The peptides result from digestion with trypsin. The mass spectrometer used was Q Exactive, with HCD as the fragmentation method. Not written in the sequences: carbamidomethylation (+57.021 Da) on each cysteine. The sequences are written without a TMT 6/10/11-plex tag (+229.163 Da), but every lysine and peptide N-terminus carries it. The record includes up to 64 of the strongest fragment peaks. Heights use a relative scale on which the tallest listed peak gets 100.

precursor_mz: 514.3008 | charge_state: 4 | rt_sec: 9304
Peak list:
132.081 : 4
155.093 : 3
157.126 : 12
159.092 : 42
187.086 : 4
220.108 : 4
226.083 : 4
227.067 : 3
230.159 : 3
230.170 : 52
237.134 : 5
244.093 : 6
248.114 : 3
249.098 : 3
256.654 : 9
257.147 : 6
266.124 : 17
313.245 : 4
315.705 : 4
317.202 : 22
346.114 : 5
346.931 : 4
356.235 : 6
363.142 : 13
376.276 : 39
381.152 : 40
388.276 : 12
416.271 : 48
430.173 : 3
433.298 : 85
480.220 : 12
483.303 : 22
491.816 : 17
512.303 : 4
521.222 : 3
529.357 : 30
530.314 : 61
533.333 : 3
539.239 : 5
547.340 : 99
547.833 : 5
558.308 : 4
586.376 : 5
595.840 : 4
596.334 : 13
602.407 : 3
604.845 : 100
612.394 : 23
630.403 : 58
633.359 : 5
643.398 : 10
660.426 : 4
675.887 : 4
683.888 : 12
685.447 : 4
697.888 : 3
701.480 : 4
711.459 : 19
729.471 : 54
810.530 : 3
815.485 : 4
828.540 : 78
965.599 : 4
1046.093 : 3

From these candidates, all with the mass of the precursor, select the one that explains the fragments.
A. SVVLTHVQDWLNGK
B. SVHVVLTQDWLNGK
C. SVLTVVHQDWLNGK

Candidate C.

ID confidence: 99%
Peak annotations: 376.28: y1 | 433.30: y2 | 547.34: y3 | 660.43: y4 | 317.20: b1 | 416.27: b2 | 529.36: b3 | 630.40: b4 | 729.47: b5 | 828.54: b6 | 965.60: b7 | 483.30: b7++ | 604.85: b9++ | 697.89: b10++ | 530.31: y3-NH3 | 643.40: y4-NH3 | 612.39: b4-H2O | 711.46: b5-H2O | 810.53: b6-H2O | 595.84: b9-H2O++ | 596.33: b9-NH3++ | 388.28: a2 | 602.41: a4 | 701.48: a5 | 237.13: internal-VH | 244.09: internal-QD | 266.12: internal-HQ | 381.15: internal-HQD | 430.17: internal-QDW | 480.22: internal-VHQD | 159.09: immonium W | 230.17: intact tag